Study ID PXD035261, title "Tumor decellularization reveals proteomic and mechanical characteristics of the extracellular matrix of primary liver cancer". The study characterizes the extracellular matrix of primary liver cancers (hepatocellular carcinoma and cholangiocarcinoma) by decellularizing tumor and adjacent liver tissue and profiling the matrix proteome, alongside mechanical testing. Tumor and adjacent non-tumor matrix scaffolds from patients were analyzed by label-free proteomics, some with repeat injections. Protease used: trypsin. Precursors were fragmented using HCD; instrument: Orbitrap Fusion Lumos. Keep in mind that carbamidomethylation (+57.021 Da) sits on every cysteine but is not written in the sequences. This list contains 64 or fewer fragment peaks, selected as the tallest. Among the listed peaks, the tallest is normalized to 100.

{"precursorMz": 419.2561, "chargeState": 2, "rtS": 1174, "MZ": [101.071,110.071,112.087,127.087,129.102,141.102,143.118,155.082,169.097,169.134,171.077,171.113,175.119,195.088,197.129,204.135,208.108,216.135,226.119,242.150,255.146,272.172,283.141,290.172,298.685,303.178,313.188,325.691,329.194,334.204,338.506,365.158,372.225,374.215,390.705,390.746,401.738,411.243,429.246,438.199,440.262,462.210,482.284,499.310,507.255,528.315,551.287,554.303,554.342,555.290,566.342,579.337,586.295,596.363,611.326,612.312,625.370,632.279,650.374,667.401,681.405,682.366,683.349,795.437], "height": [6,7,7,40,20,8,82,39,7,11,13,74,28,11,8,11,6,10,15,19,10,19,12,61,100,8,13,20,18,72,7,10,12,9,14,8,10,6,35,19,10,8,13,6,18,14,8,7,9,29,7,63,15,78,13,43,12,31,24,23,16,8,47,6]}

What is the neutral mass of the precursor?
The neutral mass is 836.498 Da, from (m/z − 1.00728) × 2.

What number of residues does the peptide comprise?
Its length is 8 residues.

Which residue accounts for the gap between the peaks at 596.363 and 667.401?
A difference of 71.038 is observed; it matches alanine (A), residue mass 71.037.

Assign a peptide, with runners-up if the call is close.
GLAPARPR
Chance of being right: 99%
Runners-up: -

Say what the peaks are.
m/z 175.119: y1
m/z 272.172: y2
m/z 499.310: y4
m/z 596.363: y5
m/z 298.685: y5(2+)
m/z 667.401: y6
m/z 334.204: y6(2+)
m/z 390.746: y7(2+)
m/z 171.113: b2
m/z 242.150: b3
m/z 566.342: b6
m/z 255.146: y2-NH3
m/z 411.243: y3-NH3
m/z 482.284: y4-NH3
m/z 579.337: y5-NH3
m/z 290.172: y5-NH3(2+)
m/z 650.374: y6-NH3
m/z 325.691: y6-NH3(2+)
m/z 143.118: a2
m/z 141.102: int AP-CO
m/z 169.097: int AP
m/z 112.087: imm(R-NH3)

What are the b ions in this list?
b2, b3 and b6.

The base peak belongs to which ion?
The m/z 298.685 peak is y5(2+), meaning the last 5 residues (PARPR), charge 2+.

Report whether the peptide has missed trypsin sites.
There are none.

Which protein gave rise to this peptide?
Epidermal growth factor-like protein 7 (EGFL7, Q9UHF1), residues 78 to 85.